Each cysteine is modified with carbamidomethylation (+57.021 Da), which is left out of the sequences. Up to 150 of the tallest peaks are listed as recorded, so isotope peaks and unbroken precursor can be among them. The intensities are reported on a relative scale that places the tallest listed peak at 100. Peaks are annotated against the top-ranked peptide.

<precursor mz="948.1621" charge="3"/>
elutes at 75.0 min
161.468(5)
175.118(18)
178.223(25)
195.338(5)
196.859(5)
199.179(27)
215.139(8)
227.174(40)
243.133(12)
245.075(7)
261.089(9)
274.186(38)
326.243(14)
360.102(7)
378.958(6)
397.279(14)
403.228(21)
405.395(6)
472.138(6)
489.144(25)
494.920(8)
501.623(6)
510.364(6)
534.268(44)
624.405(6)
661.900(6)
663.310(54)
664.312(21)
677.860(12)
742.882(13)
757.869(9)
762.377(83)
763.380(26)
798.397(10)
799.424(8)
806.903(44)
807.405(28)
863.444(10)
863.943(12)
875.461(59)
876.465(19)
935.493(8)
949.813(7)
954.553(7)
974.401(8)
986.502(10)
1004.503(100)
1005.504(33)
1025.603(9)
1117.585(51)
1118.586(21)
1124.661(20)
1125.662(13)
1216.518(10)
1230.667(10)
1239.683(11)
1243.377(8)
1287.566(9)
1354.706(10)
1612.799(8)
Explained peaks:
175.12	y1
199.18	a2
215.14	internal EL-28
227.17	b2
243.13	internal EL
245.08	internal DE
261.09	internal EM
274.19	y2
326.24	b3
360.10	internal DDE
397.28	b4
403.23	y3
489.14	internal DDEE
510.36	b5
534.27	y4
624.41	b6
663.31	y5
664.31	y5 iso1
677.86	b13^2+
762.38	y6
763.38	y6 iso1
798.40	b15-17^2+
806.90	b15^2+
807.41	b15^2+ iso1
863.44	b16^2+
863.94	b16^2+ iso1
875.46	y7
876.47	y7 iso1
954.55	b9
1004.50	y8
1005.50	y8 iso1
1025.60	b10
1117.59	y9
1118.59	y9 iso1
1124.66	b11
1125.66	b11 iso1
1230.67	y10
1239.68	b12
1354.71	b13
1612.80	b15
Matches:
1) ILVALNKSDAVDDEELIELVEMEVR	confident
PTMs: none
Molecular formula: C123H208N30O44S
Mass error: -1.3 ppm
Explained intensity: 85%
Bonds covered: 20 of 24
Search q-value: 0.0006
From protein: Elongation factor Tu (tuf, A0QS98)
Residues: 133-157
Species: Mycolicibacterium smegmatis
Measured neutral mass: 2841.464 Da
Peptide ends: one end was not made by the enzyme

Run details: Sample from Mycolicibacterium smegmatis. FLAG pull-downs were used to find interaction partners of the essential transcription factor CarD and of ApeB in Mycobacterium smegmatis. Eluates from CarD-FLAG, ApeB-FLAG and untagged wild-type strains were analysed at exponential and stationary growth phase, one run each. Experimental condition: material: cells; genotype: ApeB-FLAG; treatment: anhydrotetracycline induction; dose: 10 ng/mL anhydrotetracycline; time: stationary phase (24 h); medium: Middlebrook 7H9 with 0.2% glycerol and 0.05% Tween 80; extract: anti-FLAG immunoprecipitation eluate. The digestion used trypsin. Acquisition details: instrument Orbitrap Fusion Lumos, fragmentation HCD.